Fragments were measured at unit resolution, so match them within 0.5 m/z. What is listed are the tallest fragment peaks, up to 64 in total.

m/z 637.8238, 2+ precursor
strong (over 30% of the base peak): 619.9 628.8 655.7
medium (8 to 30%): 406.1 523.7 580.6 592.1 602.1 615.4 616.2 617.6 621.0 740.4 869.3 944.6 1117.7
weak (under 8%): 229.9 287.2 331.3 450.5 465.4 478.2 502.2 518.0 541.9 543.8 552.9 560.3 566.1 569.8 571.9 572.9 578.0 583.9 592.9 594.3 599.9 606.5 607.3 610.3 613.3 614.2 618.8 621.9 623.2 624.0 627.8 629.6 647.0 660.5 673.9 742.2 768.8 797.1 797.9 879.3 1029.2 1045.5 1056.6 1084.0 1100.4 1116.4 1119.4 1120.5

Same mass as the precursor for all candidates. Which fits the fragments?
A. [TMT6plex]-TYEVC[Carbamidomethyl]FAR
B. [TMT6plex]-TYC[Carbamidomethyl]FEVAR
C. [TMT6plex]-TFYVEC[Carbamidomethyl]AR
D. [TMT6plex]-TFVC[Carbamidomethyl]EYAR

Answer C: [TMT6plex]-TFYVEC[Carbamidomethyl]AR. The counts of b and y ions that match are 6 for A, 5 for B, 9 for C and 6 for D.

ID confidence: very high
Fragment matches: 331.3 is b1, 406.1 is y3, 478.2 is b2, 613.3 is a3, 616.2 is y5-H2O, 623.2 is b3-H2O, 628.8 is precursor-H2O²⁺, 740.4 is b4, 797.1 is y6, 869.3 is b5, 944.6 is y7, 1100.4 is b7